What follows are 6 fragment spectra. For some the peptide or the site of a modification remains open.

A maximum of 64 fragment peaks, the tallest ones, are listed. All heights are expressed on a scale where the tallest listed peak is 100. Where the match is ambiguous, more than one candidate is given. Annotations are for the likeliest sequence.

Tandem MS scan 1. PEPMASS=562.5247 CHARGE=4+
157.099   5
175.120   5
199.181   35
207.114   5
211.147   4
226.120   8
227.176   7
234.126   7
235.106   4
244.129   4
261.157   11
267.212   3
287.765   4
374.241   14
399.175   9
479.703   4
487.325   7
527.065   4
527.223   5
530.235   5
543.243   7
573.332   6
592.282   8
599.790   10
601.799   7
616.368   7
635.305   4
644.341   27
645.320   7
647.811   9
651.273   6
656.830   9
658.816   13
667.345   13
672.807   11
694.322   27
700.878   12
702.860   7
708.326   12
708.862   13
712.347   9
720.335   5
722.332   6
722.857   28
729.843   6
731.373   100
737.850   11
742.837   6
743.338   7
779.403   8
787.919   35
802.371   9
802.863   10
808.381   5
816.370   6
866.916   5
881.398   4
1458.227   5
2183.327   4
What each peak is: none made
Suggested sequence: unknown

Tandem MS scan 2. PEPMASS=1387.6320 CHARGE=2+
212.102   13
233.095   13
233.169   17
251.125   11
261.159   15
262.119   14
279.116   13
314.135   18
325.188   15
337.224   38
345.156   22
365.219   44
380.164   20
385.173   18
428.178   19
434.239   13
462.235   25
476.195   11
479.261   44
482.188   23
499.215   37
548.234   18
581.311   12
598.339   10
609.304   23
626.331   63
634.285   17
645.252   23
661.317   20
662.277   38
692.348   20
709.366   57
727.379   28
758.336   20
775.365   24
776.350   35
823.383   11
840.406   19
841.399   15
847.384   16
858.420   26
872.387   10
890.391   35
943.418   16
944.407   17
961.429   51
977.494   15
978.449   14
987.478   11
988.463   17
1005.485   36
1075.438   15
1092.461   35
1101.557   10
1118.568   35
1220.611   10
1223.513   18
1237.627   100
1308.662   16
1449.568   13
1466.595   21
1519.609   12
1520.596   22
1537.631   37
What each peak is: 1237.627 y11, 1308.662 y12 +A, 212.102 b2 +NP, 428.178 b4 +TD, 499.215 b5 +A, 662.277 b6 +Y, 775.365 b7 +L, 890.391 b8 +D, 961.429 b9 +A, 1092.461 b10 +M, 1223.513 b11 +M, 1466.595 b13 +NE, 1537.631 b14 +A, 1220.611 y11-NH3, 482.188 b5-NH3, 645.252 b6-NH3, 758.336 b7-NH3, 872.387 b8-H2O, 943.418 b9-H2O, 944.407 b9-NH3, 1075.438 b10-NH3, 1449.568 b13-NH3, 1519.609 b14-H2O, 1520.596 b14-NH3, 634.285 a6, 233.095 TM internal, 261.159 FL internal, 262.119 NF internal, 279.116 MF internal, 314.135 PTD internal, 325.188 PIN internal, 365.219 PGPI internal, 380.164 FTM internal, 385.173 PTDA internal, 479.261 PGPIN internal, 548.234 PTDAY internal, 626.331 PGPINF internal, 661.317 PTDAYL internal
Suggested sequence: NPTDAYLDAMMNEAPGPINFTMFLT
Probability: 90%
Not ruled out: none close
Error: +2.0 ppm
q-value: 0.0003
Specificity: one end was not made by the enzyme
Order not fixed by the main ion series: N1-P2, T3-D4, N12-E13, P15-T25

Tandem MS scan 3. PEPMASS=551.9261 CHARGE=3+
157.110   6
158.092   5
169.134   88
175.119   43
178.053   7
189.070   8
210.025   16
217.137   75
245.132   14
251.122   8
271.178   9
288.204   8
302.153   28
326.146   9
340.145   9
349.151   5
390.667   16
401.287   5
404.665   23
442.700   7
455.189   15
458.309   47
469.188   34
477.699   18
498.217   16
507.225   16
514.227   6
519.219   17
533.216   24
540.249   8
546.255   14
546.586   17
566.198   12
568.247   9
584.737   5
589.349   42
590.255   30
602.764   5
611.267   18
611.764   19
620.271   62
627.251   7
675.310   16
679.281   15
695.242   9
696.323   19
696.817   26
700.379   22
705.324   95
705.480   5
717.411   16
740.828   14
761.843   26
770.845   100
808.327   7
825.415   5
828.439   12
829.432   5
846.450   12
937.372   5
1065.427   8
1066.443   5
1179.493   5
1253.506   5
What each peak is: 175.119 y1 +R, 288.204 y2 +L, 401.287 y3 +L, 458.309 y4 +G, 589.349 y5 +M, 717.411 y6 +Q, 846.450 y7 +E, 620.271 y10 2+ +PE[Cation:Ca]E, 705.324 y12 2+ +GI, 770.845 y13 2+ +M, 245.132 b2 +IM, 302.153 b3 +G, 679.281 b6 +IPE[Cation:Ca], 808.327 b7 +E, 937.372 b8 +E, 1065.427 b9 +Q, 157.110 y1-H2O, 158.092 y1-NH3, 271.178 y2-NH3, 700.379 y6-NH3, 828.439 y7-H2O, 829.432 y7-NH3, 611.267 y10-H2O 2+, 611.764 y10-NH3 2+, 696.323 y12-H2O 2+, 696.817 y12-NH3 2+, 761.843 y13-H2O 2+, 217.137 a2, 546.255 precursor-NH3 3+, 189.070 MG internal, 546.586 precursor-NH3 3+ M+1
Suggested sequence: IMGIPEEEQMGLLR and a calcium ion in place of two protons (+37.947 Da), position not fixed by the fragments
Probability: 90%
Not ruled out: none close

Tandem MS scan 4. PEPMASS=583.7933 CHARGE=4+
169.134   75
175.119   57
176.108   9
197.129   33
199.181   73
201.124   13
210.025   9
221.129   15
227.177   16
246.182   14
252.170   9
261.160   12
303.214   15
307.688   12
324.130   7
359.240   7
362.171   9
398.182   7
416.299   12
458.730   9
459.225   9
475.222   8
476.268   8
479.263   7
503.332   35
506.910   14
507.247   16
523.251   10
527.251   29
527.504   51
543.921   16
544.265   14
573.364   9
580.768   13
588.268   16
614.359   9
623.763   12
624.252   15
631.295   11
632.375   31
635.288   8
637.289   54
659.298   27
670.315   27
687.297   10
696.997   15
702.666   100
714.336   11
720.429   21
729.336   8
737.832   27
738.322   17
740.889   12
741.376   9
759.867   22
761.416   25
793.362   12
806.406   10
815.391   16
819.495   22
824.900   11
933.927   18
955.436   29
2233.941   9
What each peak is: 175.119 y1 +R, 303.214 y2 +K, 416.299 y3 +L, 503.332 y4 +S, 252.170 y4 2+, 632.375 y5 +E, 761.416 y6 +E, 740.889 y13 2+, 588.268 y15 3+ +D[Cation:Ca]E, 955.436 y16 2+ +F, 637.289 y16 3+, 670.315 y17 3+ +V, 702.666 y18 3+ +P, 527.251 y18 4+, 227.177 b2 +IL, 614.359 y5-H2O, 307.688 y5-H2O 2+, 199.181 a2, 169.134 PV-CO internal, 197.129 PV internal, 201.124 SL internal, 527.504 y18 4+ M+1
Suggested sequence: ILPVFDEPPNPTNVEESLKR with a calcium ion in place of two protons (+37.947 Da) (unlocalised)
Probability: 90%
Not ruled out: none close

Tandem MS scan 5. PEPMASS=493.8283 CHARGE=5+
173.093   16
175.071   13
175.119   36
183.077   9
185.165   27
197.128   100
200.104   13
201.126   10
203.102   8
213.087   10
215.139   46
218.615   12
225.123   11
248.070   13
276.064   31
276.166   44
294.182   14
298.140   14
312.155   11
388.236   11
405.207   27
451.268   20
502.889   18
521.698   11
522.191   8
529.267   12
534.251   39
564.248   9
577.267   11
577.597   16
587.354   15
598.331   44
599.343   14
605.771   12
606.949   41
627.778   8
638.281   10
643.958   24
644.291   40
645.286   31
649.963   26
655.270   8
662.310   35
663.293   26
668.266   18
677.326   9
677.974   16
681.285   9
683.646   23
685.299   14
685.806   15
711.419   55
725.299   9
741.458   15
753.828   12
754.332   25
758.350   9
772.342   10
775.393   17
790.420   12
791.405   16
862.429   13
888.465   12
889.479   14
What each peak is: 175.119 y1 +R, 276.166 y2 +T, 405.207 y3 +E, 534.251 y4 +E, 662.310 y5 +Q, 775.393 y6 +L, 627.778 y10 2+, 685.299 y11 2+ +D, 753.828 y12 2+ +H, 502.889 y12 3+, 606.949 y15 3+ +AQL, 649.963 y16 3+ +E, 683.646 y17 3+ +T, 645.286 y5-NH3, 225.123 b2-H2O, 312.155 b3-H2O, 215.139 a2, 685.806 y11 2+ M+1
Suggested sequence: ELSSTEAQLHDAQELLQEETR with a calcium ion in place of two protons (+37.947 Da) (unlocalised)
Probability: 90%
Not ruled out: none close

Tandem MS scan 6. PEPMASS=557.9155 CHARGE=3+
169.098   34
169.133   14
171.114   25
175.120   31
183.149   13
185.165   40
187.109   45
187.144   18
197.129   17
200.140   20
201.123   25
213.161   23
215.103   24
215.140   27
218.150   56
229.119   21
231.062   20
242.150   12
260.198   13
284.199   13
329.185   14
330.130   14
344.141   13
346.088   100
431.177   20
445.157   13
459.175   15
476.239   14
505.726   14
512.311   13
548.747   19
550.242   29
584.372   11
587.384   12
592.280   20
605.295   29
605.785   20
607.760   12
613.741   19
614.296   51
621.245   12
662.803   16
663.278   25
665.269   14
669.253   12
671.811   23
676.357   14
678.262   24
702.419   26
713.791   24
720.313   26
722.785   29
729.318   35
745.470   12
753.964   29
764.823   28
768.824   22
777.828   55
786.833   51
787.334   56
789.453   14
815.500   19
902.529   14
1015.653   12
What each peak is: 218.150 y2 +AK, 476.239 y4 +EE, 676.357 y6 +SL, 614.296 y11 2+, 671.811 y12 2+ +D, 729.318 y13 2+ +D, 786.833 y14 2+ +D, 215.103 b2 +VD, 330.130 b3 +D, 445.157 b4 +D, 200.140 y2-H2O, 201.123 y2-NH3, 329.185 y3-H2O, 548.747 y10-H2O 2+, 605.295 y11-H2O 2+, 605.785 y11-NH3 2+, 662.803 y12-H2O 2+, 720.313 y13-H2O 2+, 777.828 y14-H2O 2+, 187.109 a2, 346.088 DDD internal, 459.175 DDDL internal, 787.334 y14 2+ M+1
Suggested sequence: VDDDLGTIESLEEAK and a calcium ion in place of two protons (+37.947 Da), position not fixed by the fragments
Probability: 90%
Not ruled out: none close

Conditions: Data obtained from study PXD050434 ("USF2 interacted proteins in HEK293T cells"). In terms of species, the sample is from Homo sapiens. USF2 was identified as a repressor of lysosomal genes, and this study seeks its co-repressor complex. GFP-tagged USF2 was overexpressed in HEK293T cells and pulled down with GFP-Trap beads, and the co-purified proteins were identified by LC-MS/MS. Sample details: strain: HEK293T; material: cells; genotype: overexpression of GFP-USF2; treatment: GFP-Trap pull-down (bait GFP-USF2); extract: GFP-Trap eluate. Peptides were generated by digestion with trypsin. Mass spectrometer: Orbitrap Exploris 240. Fragmentation method: HCD.